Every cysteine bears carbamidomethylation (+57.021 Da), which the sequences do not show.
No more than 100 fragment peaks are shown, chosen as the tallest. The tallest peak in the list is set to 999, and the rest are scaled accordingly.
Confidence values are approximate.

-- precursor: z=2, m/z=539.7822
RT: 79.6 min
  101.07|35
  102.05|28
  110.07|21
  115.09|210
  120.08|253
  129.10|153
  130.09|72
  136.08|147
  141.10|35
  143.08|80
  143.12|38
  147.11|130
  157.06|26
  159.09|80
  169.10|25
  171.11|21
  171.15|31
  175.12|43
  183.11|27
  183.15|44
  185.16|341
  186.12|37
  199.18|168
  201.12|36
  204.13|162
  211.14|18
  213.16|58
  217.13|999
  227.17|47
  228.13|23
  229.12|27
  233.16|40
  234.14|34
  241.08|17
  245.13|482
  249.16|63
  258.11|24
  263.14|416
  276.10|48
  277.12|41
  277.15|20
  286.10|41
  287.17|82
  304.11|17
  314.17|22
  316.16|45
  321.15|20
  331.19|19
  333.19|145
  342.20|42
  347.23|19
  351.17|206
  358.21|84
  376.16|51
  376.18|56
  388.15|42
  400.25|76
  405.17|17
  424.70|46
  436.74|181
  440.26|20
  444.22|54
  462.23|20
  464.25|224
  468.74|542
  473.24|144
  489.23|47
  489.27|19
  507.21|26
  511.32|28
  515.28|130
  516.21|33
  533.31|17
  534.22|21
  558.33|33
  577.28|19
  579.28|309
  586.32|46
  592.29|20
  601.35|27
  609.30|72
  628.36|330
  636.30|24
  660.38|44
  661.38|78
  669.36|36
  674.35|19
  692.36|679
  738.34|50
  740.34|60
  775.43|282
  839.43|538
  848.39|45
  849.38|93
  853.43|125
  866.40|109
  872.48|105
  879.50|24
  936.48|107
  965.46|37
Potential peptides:
1) AAPFLDIM(ox)GK (0.99)
Modified residues: oxidation on M8
Calculated monoisotopic mass: 1077.5529 Da
Precursor error: -2.8 ppm
Bonds covered: 8 of 9
Measured neutral mass: 1077.550 Da
Order taken from the database: none
Assigned peaks:
y1	147.11
y2	204.13
y3	351.17
y4	464.25
y5	579.28
y6	692.36
y7	839.43
y8	936.48
y8^2	468.74
b2	143.08
y1-18	129.10
y1-17	130.09
y2-18	186.12
y3-64	287.17
y4-64	400.25
y5-64	515.28
y6-64	628.36
y6-18	674.35
y7-64	775.43
y8-64	872.48
y8-64^2	436.74
a2	115.09
internal-APF	316.16
internal-LDI	342.20
internal-PFL	358.21
internal-FLD	376.18
internal-PFLD	473.24
internal-LDIM(ox)	489.23
internal-FLDI	489.27
internal-PFLDI	586.32
imm. F	120.08

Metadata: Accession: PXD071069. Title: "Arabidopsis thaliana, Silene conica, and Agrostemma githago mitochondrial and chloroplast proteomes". The sample: organism: Arabidopsis thaliana; strain: Col-0; material: purified chloroplasts from rosette leaves; time: about 9 weeks after sowing; medium: potting mix, short day (10 h light); extract: PreOmics iST lysis, S-trap tryptic digest. The digesting enzyme was trypsin. Instrument and fragmentation method: Q Exactive HF, HCD.